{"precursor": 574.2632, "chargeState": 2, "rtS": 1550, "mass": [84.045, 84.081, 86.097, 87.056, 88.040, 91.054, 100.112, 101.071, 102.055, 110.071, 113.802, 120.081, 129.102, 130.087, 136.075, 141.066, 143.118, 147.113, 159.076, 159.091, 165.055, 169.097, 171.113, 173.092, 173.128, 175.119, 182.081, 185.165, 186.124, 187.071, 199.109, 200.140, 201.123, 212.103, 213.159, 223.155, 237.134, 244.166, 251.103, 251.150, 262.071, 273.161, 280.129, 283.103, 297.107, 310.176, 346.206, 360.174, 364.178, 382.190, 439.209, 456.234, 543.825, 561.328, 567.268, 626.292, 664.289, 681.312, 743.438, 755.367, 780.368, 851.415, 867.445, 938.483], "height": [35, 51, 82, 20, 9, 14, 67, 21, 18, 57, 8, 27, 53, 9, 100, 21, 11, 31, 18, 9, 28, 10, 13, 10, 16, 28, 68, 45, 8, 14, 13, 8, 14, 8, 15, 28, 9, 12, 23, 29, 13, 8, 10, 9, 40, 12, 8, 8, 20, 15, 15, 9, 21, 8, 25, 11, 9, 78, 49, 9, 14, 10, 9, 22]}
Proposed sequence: HIMGQNVADY
Posterior probability: 99%
Modifications: none; Chemical formula: C49H74N14O16S; Error: -0.8 ppm; Explained intensity: 44%; Backbone bonds with an ion: 7 of 9; Measured neutral mass: 1146.512 Da
Fragment matches: [(84.045, "imm. Q-NH3"), (86.097, "imm. L/I"), (87.056, "imm. N"), (88.040, "imm. D"), (101.071, "imm. Q"), (110.071, "imm. H"), (136.075, "imm. Y"), (182.081, "y1"), (223.155, "a2"), (251.150, "b2"), (297.107, "y2"), (364.178, "b3-H2O"), (382.190, "b3"), (439.209, "b4"), (567.268, "b5"), (664.289, "b6-NH3"), (681.312, "b6"), (851.415, "b8")]

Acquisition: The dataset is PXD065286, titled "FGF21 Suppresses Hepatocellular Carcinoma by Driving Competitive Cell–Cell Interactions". Sample origin: Canis lupus familiaris. The study asks how oncogenic hepatocytes trigger cell competition through FGF21, and whether S-nitrosylation of ASK1 drives this. This proteomics run maps S-nitrosylated cysteines on FLAG-tagged canine ASK1 from MDCK cells after tetracycline-induced Scrib knockdown. Conditions of this sample: strain: MDCK; material: cells; genotype: FLAG-tagged ASK1 stable expression with tetracycline-inducible Scrib shRNA; extract: biotin switch, anti-FLAG immunoprecipitation of ASK1, trypsin digest. enzyme=trypsin. Spectra were acquired on Q Exactive.